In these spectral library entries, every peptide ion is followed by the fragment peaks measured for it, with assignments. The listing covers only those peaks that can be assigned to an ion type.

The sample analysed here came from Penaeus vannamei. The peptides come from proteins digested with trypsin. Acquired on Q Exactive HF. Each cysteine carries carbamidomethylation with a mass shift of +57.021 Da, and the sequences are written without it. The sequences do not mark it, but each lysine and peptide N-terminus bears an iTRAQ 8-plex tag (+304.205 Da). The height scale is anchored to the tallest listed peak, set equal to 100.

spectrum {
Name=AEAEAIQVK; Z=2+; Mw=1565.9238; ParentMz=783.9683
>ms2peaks
348.251|13[a1] 376.247|99[b1] 451.315|100[y1] 477.296|13[a2] 505.290|74[b2] 550.382|31[y2]
576.328|35[b3] 661.418|14[y3-NH3] 678.441|16[y3] 705.370|72[b4] 776.405|99[b5] 889.492|61[b6]
1017.551|50[b7] 1116.629|18[b8]
}
Reliability: secure